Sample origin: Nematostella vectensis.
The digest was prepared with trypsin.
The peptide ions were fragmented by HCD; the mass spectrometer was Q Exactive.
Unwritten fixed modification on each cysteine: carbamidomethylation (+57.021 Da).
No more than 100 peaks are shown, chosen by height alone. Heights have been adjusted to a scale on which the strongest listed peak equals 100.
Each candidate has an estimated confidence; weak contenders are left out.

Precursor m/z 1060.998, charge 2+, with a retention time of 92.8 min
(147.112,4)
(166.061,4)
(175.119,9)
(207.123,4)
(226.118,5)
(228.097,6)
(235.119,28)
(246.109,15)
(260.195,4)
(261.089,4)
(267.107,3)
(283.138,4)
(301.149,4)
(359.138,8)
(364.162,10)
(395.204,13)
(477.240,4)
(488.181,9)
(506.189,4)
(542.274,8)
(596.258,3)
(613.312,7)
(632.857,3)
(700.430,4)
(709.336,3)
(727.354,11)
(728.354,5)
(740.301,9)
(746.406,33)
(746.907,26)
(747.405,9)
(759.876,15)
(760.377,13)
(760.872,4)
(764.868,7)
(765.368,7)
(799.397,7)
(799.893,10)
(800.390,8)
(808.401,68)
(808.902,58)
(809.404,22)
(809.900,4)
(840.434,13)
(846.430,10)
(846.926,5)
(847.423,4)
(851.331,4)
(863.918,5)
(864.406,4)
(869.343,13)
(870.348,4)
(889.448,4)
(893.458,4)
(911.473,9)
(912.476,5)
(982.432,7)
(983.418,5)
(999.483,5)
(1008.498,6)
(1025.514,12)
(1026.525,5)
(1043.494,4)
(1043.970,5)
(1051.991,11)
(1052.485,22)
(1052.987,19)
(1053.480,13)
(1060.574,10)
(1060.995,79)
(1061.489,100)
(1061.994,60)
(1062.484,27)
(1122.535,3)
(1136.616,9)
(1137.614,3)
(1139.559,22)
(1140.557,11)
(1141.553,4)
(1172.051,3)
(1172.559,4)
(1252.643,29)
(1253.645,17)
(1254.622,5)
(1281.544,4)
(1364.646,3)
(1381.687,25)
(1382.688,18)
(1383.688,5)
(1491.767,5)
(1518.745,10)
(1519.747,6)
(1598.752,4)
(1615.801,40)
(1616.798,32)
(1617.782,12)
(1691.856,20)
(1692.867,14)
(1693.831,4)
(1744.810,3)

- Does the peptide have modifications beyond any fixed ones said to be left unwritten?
  Negative.

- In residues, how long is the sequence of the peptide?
  It has 19 residues.

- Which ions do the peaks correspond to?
  175.119 (y1) | 395.204 (y3) | 542.274 (y4) | 613.312 (y5) | 727.354 (y6) | 840.434 (y7) | 911.473 (y8) | 1025.514 (y9) | 1139.559 (y10) | 1252.643 (y11) | 1381.687 (y12) | 1518.745 (y13) | 759.876 (y13(2+)) | 1615.801 (y14) | 808.401 (y14(2+)) | 246.109 (b3) | 506.189 (b5) | 740.301 (b7) | 869.343 (b8) | 982.432 (b9) | 1281.544 (b12) | 1008.498 (y9-NH3) | 1122.535 (y10-NH3) | 1364.646 (y12-NH3) | 1598.752 (y14-NH3) | 799.397 (y14-H2O(2+)) | 799.893 (y14-NH3(2+)) | 863.918 (y15-H2O(2+)) | 864.406 (y15-NH3(2+)) | 228.097 (b3-H2O) | 359.138 (b4-H2O) | 488.181 (b5-H2O) | 851.331 (b8-H2O) | 1051.991 (precursor-H2O(2+)) | 1052.485 (precursor-NH3(2+)) | 1060.995 (precursor(2+)) | 207.123 (int PH-CO) | 235.119 (int PH) | 261.089 (int ME) | 267.107 (int HE) | 364.162 (int EPH) | 728.354 (y6 M+1) | 760.377 (y13(2+) M+1) | 760.872 (y13(2+) M+2) | 800.390 (y14-NH3(2+) M+1) | 808.902 (y14(2+) M+1) | 809.404 (y14(2+) M+2) | 809.900 (y14(2+) M+3) | 870.348 (b8 M+1) | 912.476 (y8 M+1) | 1026.525 (y9 M+1) | 1052.987 (precursor-NH3(2+) M+1) | 1053.480 (precursor-NH3(2+) M+2) | 1061.489 (precursor(2+) M+1) | 1061.994 (precursor(2+) M+2) | 1140.557 (y10 M+1) | 1141.553 (y10 M+2) | 1253.645 (y11 M+1) | 1382.688 (y12 M+1) | 1383.688 (y12 M+2) | 1519.747 (y13 M+1) | 1616.798 (y14 M+1)

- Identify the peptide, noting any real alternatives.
  - SGTMEPHELNNALNAFGYR, confident

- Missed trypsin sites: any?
  None were missed.

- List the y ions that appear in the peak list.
  y1, y3, y4, y5, y6, y7, y8, y9, y10, y11, y12, y13 and y14.

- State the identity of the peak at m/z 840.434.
  At m/z 840.434: y7, corresponding to the last 7 residues (LNAFGYR), charge 1+.